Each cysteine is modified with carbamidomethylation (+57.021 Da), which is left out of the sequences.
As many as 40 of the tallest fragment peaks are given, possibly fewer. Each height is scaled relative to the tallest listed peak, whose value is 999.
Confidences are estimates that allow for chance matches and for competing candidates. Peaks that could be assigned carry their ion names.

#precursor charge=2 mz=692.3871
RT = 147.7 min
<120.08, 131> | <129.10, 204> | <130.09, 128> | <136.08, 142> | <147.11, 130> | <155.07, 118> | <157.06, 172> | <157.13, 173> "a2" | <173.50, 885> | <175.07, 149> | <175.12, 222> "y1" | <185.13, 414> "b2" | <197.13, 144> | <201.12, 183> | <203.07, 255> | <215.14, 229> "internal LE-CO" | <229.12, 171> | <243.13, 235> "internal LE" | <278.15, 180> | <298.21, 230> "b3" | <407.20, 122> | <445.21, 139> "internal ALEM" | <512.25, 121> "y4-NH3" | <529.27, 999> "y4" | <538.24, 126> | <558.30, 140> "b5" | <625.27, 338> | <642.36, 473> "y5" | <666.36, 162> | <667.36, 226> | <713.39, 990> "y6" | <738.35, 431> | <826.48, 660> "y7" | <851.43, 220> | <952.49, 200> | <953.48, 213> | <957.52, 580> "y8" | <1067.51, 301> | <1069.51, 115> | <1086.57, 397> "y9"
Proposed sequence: LALEMLALPQER
Est. probability: 99%
Modifications: none; Elemental formula: C61H106N16O18S; Error: +0.3 ppm; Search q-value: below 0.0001; Species: Mus musculus; Observed mass: 1382.760 Da; Residues the ladder does not order: L1-A2, P9-E11

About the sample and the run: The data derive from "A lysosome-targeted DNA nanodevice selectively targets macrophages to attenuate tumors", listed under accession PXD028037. Source species: Mus musculus. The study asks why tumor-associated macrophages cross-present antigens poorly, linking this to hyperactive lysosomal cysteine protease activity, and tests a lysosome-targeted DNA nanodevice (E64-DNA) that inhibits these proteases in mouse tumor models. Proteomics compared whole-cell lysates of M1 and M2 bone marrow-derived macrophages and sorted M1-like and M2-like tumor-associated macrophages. The enzyme used for digestion was trypsin. Fragmentation: HCD; instrument: Orbitrap Fusion Lumos.